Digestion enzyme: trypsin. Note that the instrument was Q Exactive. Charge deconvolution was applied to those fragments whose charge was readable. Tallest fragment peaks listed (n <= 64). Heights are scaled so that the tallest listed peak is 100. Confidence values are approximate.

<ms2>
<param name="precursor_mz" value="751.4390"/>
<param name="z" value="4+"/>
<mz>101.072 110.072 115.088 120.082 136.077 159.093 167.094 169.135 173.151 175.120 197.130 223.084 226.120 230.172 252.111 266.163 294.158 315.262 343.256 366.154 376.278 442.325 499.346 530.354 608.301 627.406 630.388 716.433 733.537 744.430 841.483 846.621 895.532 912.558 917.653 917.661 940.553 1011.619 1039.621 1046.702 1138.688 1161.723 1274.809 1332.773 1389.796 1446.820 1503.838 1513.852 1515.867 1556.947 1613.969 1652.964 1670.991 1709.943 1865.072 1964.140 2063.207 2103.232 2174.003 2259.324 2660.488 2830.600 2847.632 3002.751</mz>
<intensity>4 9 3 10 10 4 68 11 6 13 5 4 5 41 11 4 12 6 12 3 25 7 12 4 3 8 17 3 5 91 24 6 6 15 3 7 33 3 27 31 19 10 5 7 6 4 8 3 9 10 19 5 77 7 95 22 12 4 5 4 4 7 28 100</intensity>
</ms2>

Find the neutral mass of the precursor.
Applying (m/z − 1.00728) × 4 yields 3001.727 Da.

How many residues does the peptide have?
A total of 22 residues.

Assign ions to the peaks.
101.072	immonium Q
110.072	immonium H
169.135	int PV-CO
197.130	int PV
226.120	int PQ
230.172	tag ion
252.111	int H[+57.0215]G
266.163	int VH[+57.0215]-CO
294.158	int VH[+57.0215]
315.262	a1
343.256	b1
366.154	int H[+57.0215]GGG
376.278	y1
442.325	b2
499.346	b3
630.388	b4
716.433	a5
733.537	y2
744.430	b5
841.483	b6
846.621	y3
912.558	a7
917.653	y4
940.553	b7
1011.619	a8
1039.621	b8
1046.702	y5
1138.688	b9
1161.723	y6
1274.809	y7
1332.773	b10
1389.796	b11
1446.820	b12
1503.838	b13
1556.947	y10
1613.969	y11
1670.991	y12
1865.072	y13
1964.140	y14
2063.207	y15
2259.324	y17
2660.488	y21
3002.751	precursor

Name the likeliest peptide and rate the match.
[+229.1629]-LVGMNPVVVH[+57.0215]GGGPQIDEALK[+229.1629]K[+229.1629]
Assignment confidence: 0.90
Lower-ranked matches: none close

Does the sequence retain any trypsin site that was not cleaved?
Yes; the enzyme missed 1, after K21.

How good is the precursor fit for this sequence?
The deviation from the calculated m/z of 751.4412 is -2.9 ppm.